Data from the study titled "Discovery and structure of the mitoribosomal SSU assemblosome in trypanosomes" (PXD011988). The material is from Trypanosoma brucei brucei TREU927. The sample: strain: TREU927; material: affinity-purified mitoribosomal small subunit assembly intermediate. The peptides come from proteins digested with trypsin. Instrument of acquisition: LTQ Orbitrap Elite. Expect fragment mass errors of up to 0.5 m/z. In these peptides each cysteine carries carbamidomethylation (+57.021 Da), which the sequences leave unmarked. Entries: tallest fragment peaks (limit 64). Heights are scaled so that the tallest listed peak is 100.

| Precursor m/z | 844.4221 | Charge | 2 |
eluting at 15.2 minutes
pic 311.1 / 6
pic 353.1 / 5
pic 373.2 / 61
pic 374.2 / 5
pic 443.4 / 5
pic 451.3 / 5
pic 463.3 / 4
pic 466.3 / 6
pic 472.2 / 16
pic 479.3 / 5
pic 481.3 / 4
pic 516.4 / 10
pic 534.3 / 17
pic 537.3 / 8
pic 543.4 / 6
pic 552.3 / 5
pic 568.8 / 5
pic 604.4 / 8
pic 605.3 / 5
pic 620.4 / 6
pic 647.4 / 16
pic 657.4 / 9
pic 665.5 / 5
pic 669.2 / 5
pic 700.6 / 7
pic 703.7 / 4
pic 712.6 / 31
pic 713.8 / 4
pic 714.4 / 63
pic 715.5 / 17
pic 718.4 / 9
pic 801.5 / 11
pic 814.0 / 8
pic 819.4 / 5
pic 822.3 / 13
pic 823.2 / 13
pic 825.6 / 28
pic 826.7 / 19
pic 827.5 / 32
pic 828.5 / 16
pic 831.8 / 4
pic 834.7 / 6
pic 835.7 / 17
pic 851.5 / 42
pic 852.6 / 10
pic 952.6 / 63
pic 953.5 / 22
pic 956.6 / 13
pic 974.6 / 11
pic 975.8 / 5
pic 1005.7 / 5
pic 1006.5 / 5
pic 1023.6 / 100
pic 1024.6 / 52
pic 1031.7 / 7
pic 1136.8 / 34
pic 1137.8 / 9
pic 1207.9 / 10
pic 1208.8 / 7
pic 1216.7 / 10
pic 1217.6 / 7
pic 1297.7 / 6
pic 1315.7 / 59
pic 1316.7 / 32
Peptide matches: {"TYSEAIATHGNAVPTR": 0.99}
Modifications: none | Formula: C72H114N22O25 | Monoisotopic mass: 1686.8325 Da | Cleavages seen: 11 of 15 | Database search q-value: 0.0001 | Source protein: Uncharacterized protein (Tb11.18.0009, Q386U1) | Location: 104-119 | Precursor neutral mass: 1686.830 Da
What each peak is: 373.2 is y3, 543.4 is y5, 657.4 is y6, 714.4 is y7, 851.5 is y8, 952.6 is y9, 1023.6 is y10, 1136.8 is y11, 568.8 is y11++, 1207.9 is y12, 604.4 is y12++, 712.6 is y14++, 481.3 is b4, 552.3 is b5, 665.5 is b6, 974.6 is b9, 1031.7 is b10, 516.4 is b10++, 1216.7 is b12, 1315.7 is b13, 1005.7 is y10-H2O, 1006.5 is y10-NH3, 463.3 is b4-H2O, 534.3 is b5-H2O, 647.4 is b6-H2O, 718.4 is b7-H2O, 819.4 is b8-H2O, 956.6 is b9-H2O, 1297.7 is b13-H2O, 835.7 is p-H2O++, 374.2 is y3 isotope, 715.5 is y7 isotope, 852.6 is y8 isotope, 953.5 is y9 isotope, 1024.6 is y10 isotope, 1137.8 is y11 isotope, 1208.8 is y12 isotope, 1217.6 is b12 isotope, 1316.7 is b13 isotope